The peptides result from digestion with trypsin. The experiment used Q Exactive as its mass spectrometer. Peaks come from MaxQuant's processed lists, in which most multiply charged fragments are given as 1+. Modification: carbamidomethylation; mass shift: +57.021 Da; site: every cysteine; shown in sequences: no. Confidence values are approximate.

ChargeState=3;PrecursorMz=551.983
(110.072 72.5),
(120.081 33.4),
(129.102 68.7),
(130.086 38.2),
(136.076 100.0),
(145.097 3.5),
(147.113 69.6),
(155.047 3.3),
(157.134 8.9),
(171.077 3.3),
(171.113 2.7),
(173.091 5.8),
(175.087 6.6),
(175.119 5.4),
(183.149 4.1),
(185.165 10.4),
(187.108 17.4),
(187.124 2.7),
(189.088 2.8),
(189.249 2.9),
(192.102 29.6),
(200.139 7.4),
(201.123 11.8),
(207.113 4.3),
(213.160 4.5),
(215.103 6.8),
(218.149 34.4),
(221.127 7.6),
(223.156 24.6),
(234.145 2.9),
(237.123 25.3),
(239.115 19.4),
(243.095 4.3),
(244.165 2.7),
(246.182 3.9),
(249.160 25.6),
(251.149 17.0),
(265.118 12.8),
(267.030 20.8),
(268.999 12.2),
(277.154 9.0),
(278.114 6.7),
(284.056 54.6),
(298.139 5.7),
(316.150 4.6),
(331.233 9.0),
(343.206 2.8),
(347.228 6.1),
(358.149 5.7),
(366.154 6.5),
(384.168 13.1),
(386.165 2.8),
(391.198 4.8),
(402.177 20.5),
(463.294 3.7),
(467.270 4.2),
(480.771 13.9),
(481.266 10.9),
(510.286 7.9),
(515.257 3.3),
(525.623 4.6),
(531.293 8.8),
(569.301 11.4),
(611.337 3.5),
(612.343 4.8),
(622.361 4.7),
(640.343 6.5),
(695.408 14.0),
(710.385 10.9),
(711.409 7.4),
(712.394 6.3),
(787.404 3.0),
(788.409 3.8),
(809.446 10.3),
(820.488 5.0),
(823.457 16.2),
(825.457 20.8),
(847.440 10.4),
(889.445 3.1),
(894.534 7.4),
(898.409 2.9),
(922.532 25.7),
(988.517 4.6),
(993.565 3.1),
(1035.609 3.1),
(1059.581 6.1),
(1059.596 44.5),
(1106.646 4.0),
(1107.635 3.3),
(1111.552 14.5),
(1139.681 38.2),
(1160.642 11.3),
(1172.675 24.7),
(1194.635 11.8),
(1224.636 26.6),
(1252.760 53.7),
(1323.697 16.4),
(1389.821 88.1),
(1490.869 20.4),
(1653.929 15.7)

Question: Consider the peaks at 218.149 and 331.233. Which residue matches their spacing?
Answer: The peaks are 113.084 apart, matching leucine or isoleucine (L/I) with residue mass 113.084.

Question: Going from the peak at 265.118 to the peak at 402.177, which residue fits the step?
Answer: That is a gap of 137.059, so it matches histidine (H) (residue mass 137.059).

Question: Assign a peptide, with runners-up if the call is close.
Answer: YTHIVDRPEIVLAK
Assignment confidence: confident, 99%
Next best: nothing close

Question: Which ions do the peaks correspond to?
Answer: 110.072 (imm. H), 129.102 (y1-H2O), 130.086 (y1-NH3), 136.076 (imm. Y), 147.113 (y1), 185.165 (int. IV-CO), 187.108 (int. VD-CO), 200.139 (y2-H2O), 201.123 (y2-NH3), 213.160 (int. IV), 215.103 (int. VD), 218.149 (y2), 223.156 (int. HI-CO), 237.123 (a2), 239.115 (int. TH), 251.149 (int. HI), 265.118 (b2), 331.233 (y3), 384.168 (b3-H2O), 402.177 (b3), 463.294 (y8++), 515.257 (b4), 695.408 (y12++), 710.385 (b12-NH3++), 1111.552 (b9), 1139.681 (y10), 1224.636 (b10), 1252.760 (y11), 1323.697 (b11), 1389.821 (y12), 1490.869 (y13), 1653.929 (prec)